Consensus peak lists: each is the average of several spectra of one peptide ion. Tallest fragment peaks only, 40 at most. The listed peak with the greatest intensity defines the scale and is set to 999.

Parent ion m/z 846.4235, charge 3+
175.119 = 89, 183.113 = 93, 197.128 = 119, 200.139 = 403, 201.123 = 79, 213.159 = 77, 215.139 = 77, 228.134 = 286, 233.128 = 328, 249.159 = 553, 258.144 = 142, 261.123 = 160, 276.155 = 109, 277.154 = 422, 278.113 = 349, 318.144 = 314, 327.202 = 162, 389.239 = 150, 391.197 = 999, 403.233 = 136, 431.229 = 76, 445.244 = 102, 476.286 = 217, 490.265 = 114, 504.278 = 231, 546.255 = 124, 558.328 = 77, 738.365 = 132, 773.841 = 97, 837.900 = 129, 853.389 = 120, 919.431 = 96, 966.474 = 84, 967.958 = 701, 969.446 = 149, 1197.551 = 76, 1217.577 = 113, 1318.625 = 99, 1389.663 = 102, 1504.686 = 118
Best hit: LYNIVPYGIDATGH[Carbamidomethyl]IDYADLEK
Confidence: very high
Molecular formula: C116H173N27O37
Matched intensity: 88%
From protein: Serine hydroxymethyltransferase (glyA, P0A825)
Location: 139-160
Fragment annotation:
ion	m/z
internal-VP	197.128
internal-NI-CO	200.139
internal-IV	213.159
internal-NI	228.134
internal-PY-CO	233.128
a2	249.159
y2-H2O	258.144
internal-PY	261.123
y2	276.155
b2	277.154
internal-YN	278.113
internal-PYG	318.144
internal-NIV	327.202
y3	389.239
b3	391.197
internal-PYGI	431.229
a4	476.286
internal-YNIV	490.265
b4	504.278
internal-PYGID	546.255
y6	738.365
y15++	837.900
y7	853.389
y16++	919.431
y8	966.474
y17++	967.958
y10	1217.577
y11	1318.625
y12	1389.663
y13	1504.686

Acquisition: The sample was taken from Escherichia coli. The experiment used HCD for fragmentation.